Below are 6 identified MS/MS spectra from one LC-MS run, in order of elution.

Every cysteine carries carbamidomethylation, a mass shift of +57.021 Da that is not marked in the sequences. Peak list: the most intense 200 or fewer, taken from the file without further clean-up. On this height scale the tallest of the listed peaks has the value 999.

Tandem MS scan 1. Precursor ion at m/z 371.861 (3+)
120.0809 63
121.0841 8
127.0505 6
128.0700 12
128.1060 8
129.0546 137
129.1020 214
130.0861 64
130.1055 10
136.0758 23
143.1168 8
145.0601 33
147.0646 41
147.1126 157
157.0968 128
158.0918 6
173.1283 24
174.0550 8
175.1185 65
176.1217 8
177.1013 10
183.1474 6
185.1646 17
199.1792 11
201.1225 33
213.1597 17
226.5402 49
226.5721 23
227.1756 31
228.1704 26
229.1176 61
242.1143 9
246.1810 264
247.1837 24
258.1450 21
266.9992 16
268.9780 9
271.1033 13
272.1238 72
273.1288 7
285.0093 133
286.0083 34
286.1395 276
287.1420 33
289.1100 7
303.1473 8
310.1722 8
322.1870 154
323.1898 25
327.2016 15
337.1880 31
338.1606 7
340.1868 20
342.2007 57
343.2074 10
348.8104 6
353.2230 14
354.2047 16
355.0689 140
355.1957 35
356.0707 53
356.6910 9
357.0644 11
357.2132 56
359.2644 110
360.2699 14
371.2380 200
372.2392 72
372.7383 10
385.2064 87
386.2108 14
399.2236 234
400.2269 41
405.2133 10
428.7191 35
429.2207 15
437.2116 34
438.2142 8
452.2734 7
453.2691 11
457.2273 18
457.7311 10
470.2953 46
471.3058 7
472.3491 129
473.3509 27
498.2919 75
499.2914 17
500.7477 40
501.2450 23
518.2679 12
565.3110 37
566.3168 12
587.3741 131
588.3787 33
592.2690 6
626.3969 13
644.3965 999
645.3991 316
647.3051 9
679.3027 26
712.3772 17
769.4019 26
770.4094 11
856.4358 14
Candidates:
1) LSGSGFKDFR: strong, 90%
Calculated mass: 1112.5615 Da
Explained intensity: 14%
Bond coverage: 9 of 9
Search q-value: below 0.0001
Annotation:
mz,ion
120.0809,immonium F
121.0841,immonium F iso1
158.0918,y1-NH3
173.1283,a2
175.1185,y1
176.1217,y1 iso1
201.1225,b2
258.1450,b3
322.1870,y2
323.1898,y2 iso1
356.6910,y5²⁺
385.2064,y6²⁺
428.7191,y7²⁺
429.2207,y7²⁺ iso1
437.2116,y3
438.2142,y3 iso1
457.2273,y8²⁺
457.7311,y8²⁺ iso1
500.7477,y9²⁺
501.2450,y9²⁺ iso1
565.3110,y4
566.3168,y4 iso1
712.3772,y5
769.4019,y6
770.4094,y6 iso1
856.4358,y7
Probably mixed in: VGDIIVK/2 at m/z 372.24, with y1 147.1126, b2 157.0968, y2 246.1810, b3 272.1238, y3 359.2644, y4 472.3491, b5 498.2919, y5 587.3741, y6 644.3965

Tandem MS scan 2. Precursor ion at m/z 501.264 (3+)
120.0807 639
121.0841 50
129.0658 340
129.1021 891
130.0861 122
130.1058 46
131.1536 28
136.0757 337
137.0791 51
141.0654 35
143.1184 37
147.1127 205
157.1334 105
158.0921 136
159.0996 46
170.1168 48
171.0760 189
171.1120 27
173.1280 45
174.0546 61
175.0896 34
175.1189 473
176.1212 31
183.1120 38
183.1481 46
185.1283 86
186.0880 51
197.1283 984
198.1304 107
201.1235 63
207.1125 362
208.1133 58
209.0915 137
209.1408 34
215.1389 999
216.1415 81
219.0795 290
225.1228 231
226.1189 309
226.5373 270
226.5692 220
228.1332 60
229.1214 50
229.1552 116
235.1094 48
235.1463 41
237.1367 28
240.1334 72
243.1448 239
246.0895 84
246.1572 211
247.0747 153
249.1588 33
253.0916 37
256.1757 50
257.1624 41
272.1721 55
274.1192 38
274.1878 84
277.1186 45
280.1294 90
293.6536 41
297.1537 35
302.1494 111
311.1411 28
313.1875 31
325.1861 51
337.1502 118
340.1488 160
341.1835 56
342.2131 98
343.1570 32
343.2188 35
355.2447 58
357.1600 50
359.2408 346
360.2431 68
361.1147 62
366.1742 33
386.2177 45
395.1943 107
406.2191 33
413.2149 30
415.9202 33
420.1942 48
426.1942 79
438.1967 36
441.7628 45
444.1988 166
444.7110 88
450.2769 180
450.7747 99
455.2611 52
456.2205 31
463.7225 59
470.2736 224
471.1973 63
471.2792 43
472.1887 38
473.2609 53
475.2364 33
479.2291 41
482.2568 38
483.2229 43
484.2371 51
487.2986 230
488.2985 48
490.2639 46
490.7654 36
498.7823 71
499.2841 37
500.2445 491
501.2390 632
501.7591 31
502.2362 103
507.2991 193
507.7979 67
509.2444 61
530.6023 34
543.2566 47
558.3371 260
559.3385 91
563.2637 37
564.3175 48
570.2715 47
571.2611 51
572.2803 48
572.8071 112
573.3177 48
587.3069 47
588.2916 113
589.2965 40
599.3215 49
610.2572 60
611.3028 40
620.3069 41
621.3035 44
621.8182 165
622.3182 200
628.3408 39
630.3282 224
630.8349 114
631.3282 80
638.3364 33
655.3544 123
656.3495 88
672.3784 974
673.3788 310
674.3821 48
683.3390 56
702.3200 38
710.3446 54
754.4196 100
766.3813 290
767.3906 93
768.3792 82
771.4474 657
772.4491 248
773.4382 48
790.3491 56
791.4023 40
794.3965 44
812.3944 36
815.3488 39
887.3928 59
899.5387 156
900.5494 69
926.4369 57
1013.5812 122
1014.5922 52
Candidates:
1) EIDMNKVNAQLAR: very strong, 99%
Calculated mass: 1500.7719 Da
Explained intensity: 45%
Bond coverage: 11 of 12
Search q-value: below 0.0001
Annotation:
mz,ion
157.1334,int LA-CO
158.0921,y1-NH3
175.1189,y1
176.1212,y1 iso1
185.1283,int LA
186.0880,int NA
215.1389,a2
216.1415,a2 iso1
219.0795,int DM-CO
225.1228,b2-H2O
243.1448,int NK
246.0895,int MN
246.1572,y2
247.0747,int DM
313.1875,int AQL
340.1488,b3-H2O
342.2131,y3-NH3
343.2188,y3-NH3 iso1
359.2408,y3
360.2431,y3 iso1
361.1147,int DMN
366.1742,b6²⁺
413.2149,int VNAQ
441.7628,y8-NH3²⁺
450.2769,y8²⁺
450.7747,y8²⁺ iso1
463.7225,b8-H2O²⁺
470.2736,y4-NH3
471.1973,b4-H2O
471.2792,y4-NH3 iso1
487.2986,y4
488.2985,y4 iso1
498.7823,y9-NH3²⁺
499.2841,y9-NH3²⁺ iso1
507.2991,y9²⁺
507.7979,y9²⁺ iso1
558.3371,y5
559.3385,y5 iso1
563.2637,b10-H2O²⁺
572.2803,b10²⁺
572.8071,y10²⁺
620.3069,b11-NH3²⁺
621.8182,y11-NH3²⁺
622.3182,y11-NH3²⁺ iso1
630.3282,y11²⁺
630.8349,y11²⁺ iso1
655.3544,y6-NH3
672.3784,y6
673.3788,y6 iso1
674.3821,y6 iso2
754.4196,y7-NH3
771.4474,y7
772.4491,y7 iso1
812.3944,b7-H2O
899.5387,y8
900.5494,y8 iso1
926.4369,b8-H2O
1013.5812,y9
1014.5922,y9 iso1

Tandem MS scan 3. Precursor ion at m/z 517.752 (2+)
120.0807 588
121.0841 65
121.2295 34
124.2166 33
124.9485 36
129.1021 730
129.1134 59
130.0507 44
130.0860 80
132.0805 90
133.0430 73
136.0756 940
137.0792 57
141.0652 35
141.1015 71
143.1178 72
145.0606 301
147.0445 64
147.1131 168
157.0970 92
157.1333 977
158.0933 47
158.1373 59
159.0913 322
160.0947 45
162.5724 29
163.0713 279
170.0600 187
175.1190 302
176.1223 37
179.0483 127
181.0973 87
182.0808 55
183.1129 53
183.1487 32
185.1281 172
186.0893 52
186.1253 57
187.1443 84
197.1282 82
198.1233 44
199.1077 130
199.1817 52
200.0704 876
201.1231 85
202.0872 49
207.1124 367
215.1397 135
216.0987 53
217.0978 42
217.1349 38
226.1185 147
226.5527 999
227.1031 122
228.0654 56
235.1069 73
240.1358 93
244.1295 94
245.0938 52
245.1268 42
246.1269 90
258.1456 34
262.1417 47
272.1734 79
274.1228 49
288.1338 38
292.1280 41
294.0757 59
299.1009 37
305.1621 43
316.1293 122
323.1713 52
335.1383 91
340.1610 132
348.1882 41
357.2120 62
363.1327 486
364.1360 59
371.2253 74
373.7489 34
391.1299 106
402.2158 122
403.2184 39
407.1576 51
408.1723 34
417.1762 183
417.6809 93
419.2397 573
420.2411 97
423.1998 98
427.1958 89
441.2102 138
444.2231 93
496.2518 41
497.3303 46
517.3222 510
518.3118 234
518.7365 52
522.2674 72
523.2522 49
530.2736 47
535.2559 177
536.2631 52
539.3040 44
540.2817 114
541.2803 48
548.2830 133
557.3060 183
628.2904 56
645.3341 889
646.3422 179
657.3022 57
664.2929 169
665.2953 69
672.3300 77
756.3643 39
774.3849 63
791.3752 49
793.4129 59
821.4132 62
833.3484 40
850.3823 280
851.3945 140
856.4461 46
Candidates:
1) AIWEKIDC: very strong, 99%
Calculated mass: 1033.4903 Da
Explained intensity: 17%
Bond coverage: 6 of 7
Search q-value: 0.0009
Annotation:
mz,ion
133.0430,immonium C(cam)
157.1333,a2
158.1373,a2 iso1
159.0913,immonium W
160.0947,immonium W iso1
179.0483,y1
185.1281,b2
294.0757,y2
371.2253,b6²⁺
407.1576,y3
417.1762,y6-NH3²⁺
417.6809,y6-NH3²⁺ iso1
535.2559,y4
536.2631,y4 iso1
664.2929,y5
665.2953,y5 iso1
833.3484,y6-NH3
850.3823,y6
856.4461,b7

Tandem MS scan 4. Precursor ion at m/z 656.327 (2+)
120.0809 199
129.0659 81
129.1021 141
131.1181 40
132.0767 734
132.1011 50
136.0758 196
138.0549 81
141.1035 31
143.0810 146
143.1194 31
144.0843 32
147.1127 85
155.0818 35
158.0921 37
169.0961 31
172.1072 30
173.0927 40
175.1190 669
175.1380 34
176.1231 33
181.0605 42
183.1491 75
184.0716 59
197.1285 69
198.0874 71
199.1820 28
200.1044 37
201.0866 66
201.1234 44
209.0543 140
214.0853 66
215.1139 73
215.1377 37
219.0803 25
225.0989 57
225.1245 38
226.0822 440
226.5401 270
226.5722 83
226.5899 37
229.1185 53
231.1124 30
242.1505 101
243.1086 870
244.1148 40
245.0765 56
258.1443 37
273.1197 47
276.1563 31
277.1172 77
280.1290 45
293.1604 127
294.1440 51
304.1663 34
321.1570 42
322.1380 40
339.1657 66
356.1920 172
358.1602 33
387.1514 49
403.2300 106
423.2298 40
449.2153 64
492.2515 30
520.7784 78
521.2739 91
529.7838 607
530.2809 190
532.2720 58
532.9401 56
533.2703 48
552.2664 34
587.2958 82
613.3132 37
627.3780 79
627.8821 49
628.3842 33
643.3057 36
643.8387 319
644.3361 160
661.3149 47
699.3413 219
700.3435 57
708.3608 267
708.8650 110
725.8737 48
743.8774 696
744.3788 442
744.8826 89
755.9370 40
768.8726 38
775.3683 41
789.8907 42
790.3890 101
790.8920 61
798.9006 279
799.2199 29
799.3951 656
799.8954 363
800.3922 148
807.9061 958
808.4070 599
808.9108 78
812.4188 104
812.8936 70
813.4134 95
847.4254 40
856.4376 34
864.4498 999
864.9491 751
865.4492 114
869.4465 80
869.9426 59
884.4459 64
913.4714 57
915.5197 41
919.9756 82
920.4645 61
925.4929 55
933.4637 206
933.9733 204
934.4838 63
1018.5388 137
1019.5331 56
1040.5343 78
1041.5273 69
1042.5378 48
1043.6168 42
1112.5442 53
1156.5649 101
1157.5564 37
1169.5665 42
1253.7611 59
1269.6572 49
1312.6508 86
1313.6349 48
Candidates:
1) AAEDLLFEFEK: strong, 90%
Calculated mass: 1310.6394 Da
Explained intensity: 8%
Bond coverage: 9 of 10
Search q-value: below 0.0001
Annotation:
mz,ion
120.0809,immonium F
129.1021,y1-H2O
143.0810,b2
144.0843,b2 iso1
147.1127,y1
258.1443,y2-H2O
276.1563,y2
387.1514,b4
423.2298,y3
520.7784,y8²⁺
552.2664,y4
613.3132,b6
699.3413,y5
700.3435,y5 iso1
812.4188,y6
925.4929,y7
1040.5343,y8
1169.5665,y9

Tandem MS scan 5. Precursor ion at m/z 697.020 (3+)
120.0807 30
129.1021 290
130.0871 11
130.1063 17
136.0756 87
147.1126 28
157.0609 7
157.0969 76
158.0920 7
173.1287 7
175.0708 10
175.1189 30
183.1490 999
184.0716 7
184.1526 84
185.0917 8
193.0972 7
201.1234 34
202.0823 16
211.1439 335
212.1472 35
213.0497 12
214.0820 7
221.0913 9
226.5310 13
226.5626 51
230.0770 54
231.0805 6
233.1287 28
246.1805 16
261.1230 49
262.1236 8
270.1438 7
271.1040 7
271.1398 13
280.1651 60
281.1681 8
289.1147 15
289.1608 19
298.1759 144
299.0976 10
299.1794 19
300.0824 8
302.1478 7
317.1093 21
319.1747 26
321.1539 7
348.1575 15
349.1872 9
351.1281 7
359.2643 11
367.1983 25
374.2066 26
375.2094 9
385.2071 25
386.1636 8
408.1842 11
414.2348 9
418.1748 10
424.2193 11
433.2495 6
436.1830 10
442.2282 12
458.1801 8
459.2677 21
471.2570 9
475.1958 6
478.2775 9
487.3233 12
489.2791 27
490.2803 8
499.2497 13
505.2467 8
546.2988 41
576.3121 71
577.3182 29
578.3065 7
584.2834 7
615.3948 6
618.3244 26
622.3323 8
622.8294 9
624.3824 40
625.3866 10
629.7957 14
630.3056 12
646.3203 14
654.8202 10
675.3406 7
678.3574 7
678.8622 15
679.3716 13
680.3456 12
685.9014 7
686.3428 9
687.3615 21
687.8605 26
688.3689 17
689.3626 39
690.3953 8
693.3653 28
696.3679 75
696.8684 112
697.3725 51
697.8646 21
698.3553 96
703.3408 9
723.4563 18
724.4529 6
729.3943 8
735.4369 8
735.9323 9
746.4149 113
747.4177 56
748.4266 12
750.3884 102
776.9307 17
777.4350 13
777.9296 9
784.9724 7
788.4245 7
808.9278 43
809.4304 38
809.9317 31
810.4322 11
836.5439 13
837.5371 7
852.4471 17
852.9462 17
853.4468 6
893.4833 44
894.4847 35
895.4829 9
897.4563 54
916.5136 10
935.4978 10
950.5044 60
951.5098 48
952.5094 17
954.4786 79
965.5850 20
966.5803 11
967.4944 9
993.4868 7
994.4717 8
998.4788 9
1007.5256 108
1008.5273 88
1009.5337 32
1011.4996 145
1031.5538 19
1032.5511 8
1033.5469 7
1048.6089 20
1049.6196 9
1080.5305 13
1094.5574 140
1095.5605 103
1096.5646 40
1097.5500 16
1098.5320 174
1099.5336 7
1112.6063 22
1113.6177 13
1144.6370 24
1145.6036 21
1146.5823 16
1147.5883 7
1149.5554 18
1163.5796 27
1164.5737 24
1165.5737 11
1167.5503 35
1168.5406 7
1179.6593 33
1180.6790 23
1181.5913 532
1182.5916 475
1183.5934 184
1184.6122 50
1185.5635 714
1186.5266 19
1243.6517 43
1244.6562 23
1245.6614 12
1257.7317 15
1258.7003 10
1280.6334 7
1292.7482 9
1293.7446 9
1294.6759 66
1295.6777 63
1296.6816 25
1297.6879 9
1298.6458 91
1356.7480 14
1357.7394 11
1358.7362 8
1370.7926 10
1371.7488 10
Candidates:
1) GVNDSPYIMM(ox)ELVHQLVK: strong, 85%
2) GVNDSPYIM(ox)MELVHQLVK: very weak, 5%
The doubt is over which residue is modified.
Calculated mass: 2088.0384 Da
Explained intensity: 13%
Bond coverage: 15 of 17
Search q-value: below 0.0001
Annotation under the best match:
mz,ion
129.1021,a2
130.0871,y1-NH3
130.1063,a2 iso1
136.0756,immonium Y
147.1126,y1
157.0969,b2
246.1805,y2
271.1398,b3
359.2643,y3
386.1636,b4
487.3233,y4
622.3323,y10²⁺
622.8294,y10²⁺ iso1
624.3824,y5
625.3866,y5 iso1
723.4563,y6
724.4529,y6 iso1
776.9307,y13-CH4SO²⁺
777.4350,y13-CH4SO²⁺ iso1
777.9296,y13-CH4SO²⁺ iso2
808.9278,y13²⁺
809.4304,y13²⁺ iso1
809.9317,y13²⁺ iso2
810.4322,y13²⁺ iso3
836.5439,y7
852.4471,y14²⁺
852.9462,y14²⁺ iso1
853.4468,y14²⁺ iso2
965.5850,y8
966.5803,y8 iso1
1048.6089,y9-CH4SO
1049.6196,y9-CH4SO iso1
1112.6063,y9
1113.6177,y9 iso1
1179.6593,y10-CH4SO
1243.6517,y10
1244.6562,y10 iso1
1245.6614,y10 iso2
1356.7480,y11

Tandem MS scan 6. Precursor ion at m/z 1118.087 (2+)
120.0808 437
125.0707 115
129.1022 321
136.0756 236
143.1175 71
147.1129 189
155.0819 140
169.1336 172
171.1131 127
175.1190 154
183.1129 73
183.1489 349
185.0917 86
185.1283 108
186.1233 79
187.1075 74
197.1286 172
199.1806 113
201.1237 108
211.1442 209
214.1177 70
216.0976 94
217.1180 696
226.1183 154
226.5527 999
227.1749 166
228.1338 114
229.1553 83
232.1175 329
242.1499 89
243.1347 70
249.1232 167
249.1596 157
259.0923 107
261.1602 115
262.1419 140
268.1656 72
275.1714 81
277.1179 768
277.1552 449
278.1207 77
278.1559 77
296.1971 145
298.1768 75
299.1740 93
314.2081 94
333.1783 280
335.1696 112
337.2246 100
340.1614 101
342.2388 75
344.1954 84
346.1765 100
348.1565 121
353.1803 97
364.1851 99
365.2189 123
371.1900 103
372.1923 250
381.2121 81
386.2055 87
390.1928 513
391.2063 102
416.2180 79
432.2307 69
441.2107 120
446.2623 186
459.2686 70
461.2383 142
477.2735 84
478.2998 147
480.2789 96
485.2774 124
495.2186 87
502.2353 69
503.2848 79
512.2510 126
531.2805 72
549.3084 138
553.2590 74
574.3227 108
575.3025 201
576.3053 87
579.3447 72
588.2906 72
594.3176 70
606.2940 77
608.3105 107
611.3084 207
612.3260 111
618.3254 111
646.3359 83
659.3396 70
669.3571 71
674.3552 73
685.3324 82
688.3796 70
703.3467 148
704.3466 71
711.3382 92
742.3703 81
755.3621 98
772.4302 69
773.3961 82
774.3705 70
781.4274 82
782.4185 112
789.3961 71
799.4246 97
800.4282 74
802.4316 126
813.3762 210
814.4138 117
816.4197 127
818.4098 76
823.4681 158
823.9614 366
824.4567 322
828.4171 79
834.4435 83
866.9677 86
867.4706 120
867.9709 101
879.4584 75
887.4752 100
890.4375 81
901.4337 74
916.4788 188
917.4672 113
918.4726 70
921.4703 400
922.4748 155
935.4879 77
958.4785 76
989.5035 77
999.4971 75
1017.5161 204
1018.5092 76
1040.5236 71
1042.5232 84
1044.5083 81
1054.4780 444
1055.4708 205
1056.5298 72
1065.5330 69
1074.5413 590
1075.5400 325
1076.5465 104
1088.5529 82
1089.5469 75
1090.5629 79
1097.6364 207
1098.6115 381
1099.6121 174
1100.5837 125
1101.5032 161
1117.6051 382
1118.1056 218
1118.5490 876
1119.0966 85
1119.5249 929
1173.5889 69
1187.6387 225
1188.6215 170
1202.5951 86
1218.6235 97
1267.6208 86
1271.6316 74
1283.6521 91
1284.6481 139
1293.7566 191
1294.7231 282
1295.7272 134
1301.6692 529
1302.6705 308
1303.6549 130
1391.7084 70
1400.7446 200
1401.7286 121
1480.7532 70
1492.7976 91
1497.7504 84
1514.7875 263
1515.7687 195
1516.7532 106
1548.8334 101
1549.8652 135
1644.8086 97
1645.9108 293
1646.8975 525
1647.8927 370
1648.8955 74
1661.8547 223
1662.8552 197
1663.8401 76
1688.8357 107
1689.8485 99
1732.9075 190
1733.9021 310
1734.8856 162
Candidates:
1) EFLIAFNVNLGTNNIEIADK: very strong, 99%
Calculated mass: 2234.1583 Da
Explained intensity: 26%
Bond coverage: 17 of 19
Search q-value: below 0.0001
Annotation:
mz,ion
120.0808,immonium F
129.1022,y1-H2O
147.1129,y1
249.1232,a2
262.1419,y2
277.1179,b2
278.1207,b2 iso1
333.1783,y3
372.1923,b3-H2O
386.2055,int NLGT
446.2623,y4
485.2774,b4-H2O
503.2848,b4
574.3227,b5
575.3025,y5
576.3053,y5 iso1
594.3176,y11²⁺
688.3796,y6
802.4316,y7
818.4098,b7-NH3
916.4788,y8
917.4672,b8-NH3
918.4726,b8-NH3 iso1
999.4971,y9-H2O
1017.5161,y9
1056.5298,y10-H2O
1074.5413,y10
1075.5400,y10 iso1
1076.5465,y10 iso2
1187.6387,y11
1283.6521,y12-H2O
1284.6481,y12-NH3
1301.6692,y12
1302.6705,y12 iso1
1400.7446,y13
1497.7504,y14-NH3
1514.7875,y14
1644.8086,y15-NH3
1661.8547,y15
1662.8552,y15 iso1
1732.9075,y16
1733.9021,y16 iso1

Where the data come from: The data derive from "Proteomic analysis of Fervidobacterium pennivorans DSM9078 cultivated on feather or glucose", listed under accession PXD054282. Material from Fervidobacterium pennivorans DSM 9078 was analysed. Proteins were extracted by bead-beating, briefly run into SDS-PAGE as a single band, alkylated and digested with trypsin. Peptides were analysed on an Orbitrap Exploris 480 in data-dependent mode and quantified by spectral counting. Sample details: strain: DSM 9078; genome: CP003260. Cleaved with trypsin. Instrument | Orbitrap Exploris 480.